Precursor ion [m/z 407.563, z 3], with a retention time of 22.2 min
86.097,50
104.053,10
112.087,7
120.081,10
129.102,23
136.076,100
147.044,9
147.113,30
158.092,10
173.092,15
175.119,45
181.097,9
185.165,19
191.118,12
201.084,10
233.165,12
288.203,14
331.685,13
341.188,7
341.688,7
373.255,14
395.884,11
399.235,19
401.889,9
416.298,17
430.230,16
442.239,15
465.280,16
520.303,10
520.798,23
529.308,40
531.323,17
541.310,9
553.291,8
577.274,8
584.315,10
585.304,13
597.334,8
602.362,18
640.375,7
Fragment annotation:
- 175.119: y1
- 288.203: y2
- 416.298: y3
- 531.323: y4
- 465.280: y7^2
- 529.308: y8^2
- 577.274: b4
- 158.092: y1-17
- 520.303: y8-18^2
- 520.798: y8-17^2
- 401.889: prec-17^3
- 399.235: internal-REI
- 86.097: L/I immonium
- 112.087: R-17 immonium
- 136.076: Y immonium
Best hit: YQREIDKLR (99%)
Theoretical neutral mass: 1219.6673 Da
Explained intensity: 55%
Protein's organism: Homo sapiens
Observed mass: 1219.667 Da
Order not shown by the fragments: R3-E4
Likely interfering peptide: RIGDVVR/2 at m/z 407.75, with y3 373.255, b4 442.239, b5 541.310, b6 640.375

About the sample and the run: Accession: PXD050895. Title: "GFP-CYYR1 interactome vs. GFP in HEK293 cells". The specimen is from Homo sapiens. Recorded for this sample: strain: HEK293; material: cell lysate; extract: GFP-Trap affinity pull-down. The peptides result from digestion with trypsin. Acquisition: HCD on Q Exactive HF-X.